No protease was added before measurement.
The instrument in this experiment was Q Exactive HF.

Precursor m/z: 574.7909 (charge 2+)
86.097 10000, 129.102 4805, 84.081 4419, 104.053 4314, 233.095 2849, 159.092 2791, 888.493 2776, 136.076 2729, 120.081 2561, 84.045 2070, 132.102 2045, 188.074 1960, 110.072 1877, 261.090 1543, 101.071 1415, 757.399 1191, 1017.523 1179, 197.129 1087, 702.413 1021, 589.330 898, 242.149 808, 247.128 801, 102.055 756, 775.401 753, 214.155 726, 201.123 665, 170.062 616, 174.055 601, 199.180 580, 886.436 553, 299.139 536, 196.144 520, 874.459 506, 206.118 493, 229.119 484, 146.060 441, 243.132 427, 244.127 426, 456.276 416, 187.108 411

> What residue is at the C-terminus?
That is leucine or isoleucine (L/I).

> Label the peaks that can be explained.
y1 at 132.102, y2 at 247.128, y5 at 589.330, y6 at 702.413, y7 at 888.493, b2 at 261.090, y2-18 at 229.119, a2 at 233.095, int SV at 187.108, immonium E-18 at 84.045, immonium L/I at 86.097, immonium E at 102.055, immonium M at 104.053, immonium W at 159.092

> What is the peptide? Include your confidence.
1. MEWLRSVDL: 99%

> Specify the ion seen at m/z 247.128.
You are looking at y2 at m/z 247.128, which corresponds to the last 2 residues (DL), charge 1+.

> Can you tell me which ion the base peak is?
m/z: 86.097 | Ion: immonium L/I | Description: the immonium ion of leucine or isoleucine

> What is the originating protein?
Liprin-beta-1 (PPFIBP1, Q86W92), residues 813 to 821 (shared; other genes: 1).

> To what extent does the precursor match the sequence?
Theoretical m/z = 574.7921, thus error = -2.0 ppm.